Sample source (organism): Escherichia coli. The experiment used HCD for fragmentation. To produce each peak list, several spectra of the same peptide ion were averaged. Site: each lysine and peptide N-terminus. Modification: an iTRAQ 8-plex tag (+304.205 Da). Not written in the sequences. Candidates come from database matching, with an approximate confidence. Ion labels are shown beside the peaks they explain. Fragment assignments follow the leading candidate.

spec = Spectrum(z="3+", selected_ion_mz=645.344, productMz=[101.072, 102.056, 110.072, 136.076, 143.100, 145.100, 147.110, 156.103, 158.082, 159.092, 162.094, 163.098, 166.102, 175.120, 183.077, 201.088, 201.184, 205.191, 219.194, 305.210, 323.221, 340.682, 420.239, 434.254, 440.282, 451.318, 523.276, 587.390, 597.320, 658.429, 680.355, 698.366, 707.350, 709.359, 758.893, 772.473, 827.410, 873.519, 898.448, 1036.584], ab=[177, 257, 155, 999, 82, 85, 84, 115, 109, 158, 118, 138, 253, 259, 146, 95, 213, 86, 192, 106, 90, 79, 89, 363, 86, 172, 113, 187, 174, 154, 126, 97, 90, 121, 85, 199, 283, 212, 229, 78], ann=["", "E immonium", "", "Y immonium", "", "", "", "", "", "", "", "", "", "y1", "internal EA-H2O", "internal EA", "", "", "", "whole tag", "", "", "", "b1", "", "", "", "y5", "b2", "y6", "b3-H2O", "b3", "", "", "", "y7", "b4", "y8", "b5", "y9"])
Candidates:
- EYTEAYTNASLIVR (99%)
Modifications: only the fixed ones | Explained intensity: 58% | Bonds covered: 10 of 13 | From protein: Formate dehydrogenase-O major subunit (fdoG, P32176) | Location: 300-313 | Species: Escherichia coli | Residues whose order the peaks leave open: S10-V13